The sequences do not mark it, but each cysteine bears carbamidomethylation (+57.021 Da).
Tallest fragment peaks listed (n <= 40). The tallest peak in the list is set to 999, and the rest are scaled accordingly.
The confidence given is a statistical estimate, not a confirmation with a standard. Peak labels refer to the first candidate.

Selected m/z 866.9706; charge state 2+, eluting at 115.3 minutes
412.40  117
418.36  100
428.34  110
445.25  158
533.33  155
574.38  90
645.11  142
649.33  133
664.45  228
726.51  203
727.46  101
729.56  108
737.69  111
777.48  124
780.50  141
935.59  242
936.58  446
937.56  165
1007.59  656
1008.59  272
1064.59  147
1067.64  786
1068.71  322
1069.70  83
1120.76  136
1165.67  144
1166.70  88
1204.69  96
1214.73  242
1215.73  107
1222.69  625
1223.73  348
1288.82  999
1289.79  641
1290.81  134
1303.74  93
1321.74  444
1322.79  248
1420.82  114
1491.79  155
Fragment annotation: 533.33 -> y5, 664.45 -> y6, 777.48 -> y7, 935.59 -> y9, 1064.59 -> y10, 1165.67 -> y11, 1222.69 -> y12, 1321.74 -> y13, 1420.82 -> y14, 1491.79 -> y15, 412.40 -> b4, 1069.70 -> b11, 428.34 -> y4-H2O, 574.38 -> y11-H2O²⁺, 1204.69 -> y12-H2O, 1303.74 -> y13-H2O, 737.69 -> y15-H2O²⁺, 780.50 -> b8-H2O, 1166.70 -> y11 iso1, 1223.73 -> y12 iso1, 1322.79 -> y13 iso1
Match: IQAVVGTESAIMSGIEK (confidence 0.90)
Modified residues: none | Elemental formula: C74H129N19O26S | Mass error: +10.9 ppm | Share of listed intensity explained: 40% | Source protein: Type IV-A pilus assembly ATPase PilB (B9G79_11295, A0A1Z3N9H4) | Protein's organism: Bdellovibrio bacteriovorus | Precursor neutral mass: 1731.927 Da

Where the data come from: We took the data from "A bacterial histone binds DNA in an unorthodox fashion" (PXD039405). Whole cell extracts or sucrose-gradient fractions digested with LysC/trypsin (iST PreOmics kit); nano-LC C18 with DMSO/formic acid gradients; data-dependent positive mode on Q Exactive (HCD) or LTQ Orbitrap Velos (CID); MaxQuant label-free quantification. Sample conditions: organism: Bdellovibrio bacteriovorus; material: cells; extract: sucrose gradient top fraction (soluble cytosolic proteins); method: LTQ Orbitrap Velos, CID, 120 min stepped gradient. Protease used: trypsin. Which fragmentation method? CID. Fragment m/z values are accurate only to about 0.5.